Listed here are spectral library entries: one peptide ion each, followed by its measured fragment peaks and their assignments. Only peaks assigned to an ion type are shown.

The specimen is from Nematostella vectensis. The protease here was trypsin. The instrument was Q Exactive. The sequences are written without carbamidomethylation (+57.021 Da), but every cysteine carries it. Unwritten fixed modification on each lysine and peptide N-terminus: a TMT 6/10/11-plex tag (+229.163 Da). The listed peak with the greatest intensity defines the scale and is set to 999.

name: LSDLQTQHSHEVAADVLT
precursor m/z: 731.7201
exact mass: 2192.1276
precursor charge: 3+
mass;I(rel);assignment
101.071;92;imm(Q)
102.055;113;y1-H2O
110.071;300;imm(H)
120.066;134;y1
143.081;33;internal AA
171.112;38;internal VA
185.164;53;internal VL-CO
187.108;68;internal DV-CO
213.159;28;internal VL
215.102;31;internal DV
215.139;152;y2-H2O
225.098;70;internal HS
230.170;144;tag ion
233.149;226;y2
258.108;68;internal AAD
267.109;49;internal HE
314.207;32;y3-H2O
343.253;50;b1
354.140;66;internal SHE
357.176;28;internal DLQ
366.177;26;internal HEV
430.285;31;b2
453.209;28;internal SHEV
545.312;328;b3
658.397;113;b4
786.454;134;b5
887.504;68;b6
1015.560;136;b7
1124.618;27;a8
1152.618;150;b8
1221.640;49;b9-H2O
1239.651;170;b9
1348.714;132;a10
1358.699;122;b10-H2O
1376.709;315;b10
1477.756;216;a11
1487.742;104;b11-H2O
1505.752;999;b11
1576.826;206;a12
1586.814;36;b12-H2O
1604.820;401;b12
1675.857;324;b13
1746.895;70;b14
1843.911;106;b15-H2O
1861.921;722;b15
Certainty: high

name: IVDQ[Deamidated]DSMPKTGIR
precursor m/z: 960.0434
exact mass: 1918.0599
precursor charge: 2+
mass;I(rel);assignment
175.119;233;y1
230.170;999;tag ion
315.259;264;a1
343.254;586;b1
414.329;57;a2
442.322;298;b2
557.349;781;b3
686.394;83;b4
1233.683;74;y9
1362.731;288;y10
1477.757;207;y11
1576.824;89;y12
Certainty: high